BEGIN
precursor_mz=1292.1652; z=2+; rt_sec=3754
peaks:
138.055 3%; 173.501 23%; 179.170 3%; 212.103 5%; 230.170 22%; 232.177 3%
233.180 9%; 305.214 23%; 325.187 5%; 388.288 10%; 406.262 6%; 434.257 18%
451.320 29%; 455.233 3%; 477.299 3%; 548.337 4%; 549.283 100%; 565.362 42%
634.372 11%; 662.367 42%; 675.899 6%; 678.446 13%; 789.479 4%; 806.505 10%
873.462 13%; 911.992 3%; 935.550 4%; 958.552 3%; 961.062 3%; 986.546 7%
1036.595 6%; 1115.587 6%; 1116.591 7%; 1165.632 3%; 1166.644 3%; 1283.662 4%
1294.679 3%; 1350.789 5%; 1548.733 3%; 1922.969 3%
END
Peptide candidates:
* (tmtpro)-EDLPNLESSEETEQINK(tmtpro): 99%
Modifications: a TMTpro tag on the N-terminus and a TMTpro tag on K17 | Formula: C97[13C]14H181N23[15N]4O42 | Calculated mass: 2582.3209 Da | Precursor error: -1.9 ppm | Intensity explained: 78% | Backbone bonds with an ion: 14 of 16 | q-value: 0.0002 | Protein's organism: Rattus norvegicus | Observed mass: 2582.316 Da
Assignments: 549.28 = b2 | 565.36 = y2 | 662.37 = b3 | 451.32 = y1 | 305.21 = tag ion | 434.26 = b1 | 678.45 = y3 | 873.46 = b5 | 634.37 = a3 | 806.51 = y4 | 1116.59 = b7 isotope | 986.55 = b6 | 1036.60 = y6 | 406.26 = a1 | 1115.59 = b7 | 212.10 = int(PN) | 325.19 = int(LPN) | 935.55 = y5 | 1283.66 = precursor-NH3++ | 548.34 = y2-NH3 | 789.48 = y4-NH3 | 1166.64 = y7 isotope | 1165.63 = y7 | 958.55 = a6 | 1294.68 = y8

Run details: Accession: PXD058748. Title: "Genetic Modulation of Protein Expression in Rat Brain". Species sampled: Rattus norvegicus. Sample details: material: whole brain. The digest was prepared with trypsin. Spectra from Orbitrap Fusion, fragmentation method HCD.